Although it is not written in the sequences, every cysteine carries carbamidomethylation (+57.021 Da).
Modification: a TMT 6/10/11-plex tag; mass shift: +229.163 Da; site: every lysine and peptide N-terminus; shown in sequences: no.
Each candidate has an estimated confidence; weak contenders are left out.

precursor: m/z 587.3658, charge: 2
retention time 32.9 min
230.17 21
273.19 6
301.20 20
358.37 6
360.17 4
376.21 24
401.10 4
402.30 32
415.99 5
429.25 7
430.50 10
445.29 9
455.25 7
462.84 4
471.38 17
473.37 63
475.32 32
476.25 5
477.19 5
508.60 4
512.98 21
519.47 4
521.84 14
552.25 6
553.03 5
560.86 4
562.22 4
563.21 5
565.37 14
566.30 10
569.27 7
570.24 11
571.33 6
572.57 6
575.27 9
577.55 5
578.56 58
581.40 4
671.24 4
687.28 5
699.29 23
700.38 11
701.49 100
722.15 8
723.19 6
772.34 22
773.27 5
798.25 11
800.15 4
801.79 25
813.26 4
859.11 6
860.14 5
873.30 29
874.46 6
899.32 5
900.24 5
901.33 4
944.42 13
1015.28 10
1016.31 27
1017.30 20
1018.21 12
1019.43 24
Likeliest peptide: ATAPEVK
Posterior probability: 0.99
Could also be: none found
PTMs: only the fixed ones; Matched intensity: 55%; Cleavages seen: 6 of 6; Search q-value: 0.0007; Protein's organism: Homo sapiens; Measured neutral mass: 1172.717 Da; Order not shown by the fragments: none
Fragment ions:
230.17 21 <?>
273.19 6 <a1>
301.20 20 <b1>
358.37 6 <?>
360.17 4 <?>
376.21 24 <y1>
401.10 4 <?>
402.30 32 <b2>
415.99 5 <?>
429.25 7 <?>
430.50 10 <?>
445.29 9 <a3>
455.25 7 <b3-H2O>
462.84 4 <?>
471.38 17 <?>
473.37 63 <b3>
475.32 32 <y2>
476.25 5 <y2 iso1>
477.19 5 <?>
508.60 4 <?>
512.98 21 <?>
519.47 4 <?>
521.84 14 <?>
552.25 6 <b4-H2O>
553.03 5 <?>
560.86 4 <?>
562.22 4 <?>
563.21 5 <?>
565.37 14 <?>
566.30 10 <?>
569.27 7 <?>
570.24 11 <b4>
571.33 6 <?>
572.57 6 <?>
575.27 9 <?>
577.55 5 <?>
578.56 58 <p-H2O++>
581.40 4 <?>
671.24 4 <?>
687.28 5 <?>
699.29 23 <b5>
700.38 11 <b5 iso1>
701.49 100 <y4>
722.15 8 <?>
723.19 6 <?>
772.34 22 <y5>
773.27 5 <y5 iso1>
798.25 11 <b6>
800.15 4 <?>
801.79 25 <?>
813.26 4 <?>
859.11 6 <?>
860.14 5 <?>
873.30 29 <y6>
874.46 6 <y6 iso1>
899.32 5 <?>
900.24 5 <?>
901.33 4 <?>
944.42 13 <?>
1015.28 10 <?>
1016.31 27 <?>
1017.30 20 <?>
1018.21 12 <?>
1019.43 24 <?>

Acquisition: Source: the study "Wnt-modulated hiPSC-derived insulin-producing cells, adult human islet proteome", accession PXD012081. The analysed material came from Homo sapiens. Protease used: trypsin. Recorded with CID fragmentation (instrument: Orbitrap Fusion). Fragment masses are of low resolution, good to about 0.5 m/z.